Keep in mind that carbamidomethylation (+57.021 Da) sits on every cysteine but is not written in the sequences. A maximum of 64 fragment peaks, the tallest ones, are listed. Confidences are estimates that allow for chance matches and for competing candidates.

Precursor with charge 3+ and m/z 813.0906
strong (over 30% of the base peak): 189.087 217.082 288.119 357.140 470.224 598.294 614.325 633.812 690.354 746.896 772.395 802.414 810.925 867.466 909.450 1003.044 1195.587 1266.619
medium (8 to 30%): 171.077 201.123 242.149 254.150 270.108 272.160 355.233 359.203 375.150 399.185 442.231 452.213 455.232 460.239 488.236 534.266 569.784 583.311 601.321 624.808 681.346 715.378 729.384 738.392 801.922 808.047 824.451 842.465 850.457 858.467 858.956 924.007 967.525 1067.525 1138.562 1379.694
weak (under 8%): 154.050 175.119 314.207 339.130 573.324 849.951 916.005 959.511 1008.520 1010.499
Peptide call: SKSEASLLQLLAGAGTHGTPSAPSR selected as M+1 (90%)
PTMs: none
Chemical formula: C103H174N32O36
Calculated mass: 2435.2769 Da
Explained intensity: 82%
From protein: Pleckstrin homology domain-containing family G member 5 (PLEKHG5, O94827)
Interpreted peaks:
m/z 175.12: y1
m/z 189.09: SE-CO internal
m/z 201.12: SL internal
m/z 217.08: SE internal
m/z 242.15: LQ internal
m/z 254.15: ASL-H2O internal
m/z 270.11: SEA-H2O internal
m/z 272.16: ASL internal
m/z 288.12: SEA internal
m/z 314.21: SLL internal
m/z 355.23: LLQ internal
m/z 359.20: y3
m/z 375.15: SEAS internal
m/z 455.23: y9++
m/z 534.27: y11++
m/z 569.78: y12++
m/z 598.29: y13++
m/z 614.33: y6
m/z 624.81: y14-H2O++
m/z 633.81: y14++
m/z 681.35: y15-H2O++
m/z 690.35: y15++
m/z 715.38: y7
m/z 746.90: y16++
m/z 772.40: y8
m/z 801.92: y17-H2O++
m/z 802.41: y17-NH3++
m/z 810.93: y17++
m/z 858.47: y18-H2O++
m/z 858.96: y18-NH3++
m/z 867.47: y18++
m/z 909.45: y9
m/z 924.01: y19++
m/z 967.53: y20++
m/z 1003.04: y21++
m/z 1010.50: y10
m/z 1067.53: y11
m/z 1138.56: y12
m/z 1195.59: y13
m/z 1266.62: y14
m/z 1379.69: y15

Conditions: The sample material stems from Homo sapiens. Digestion protease: trypsin. MS2 fragmentation method: HCD.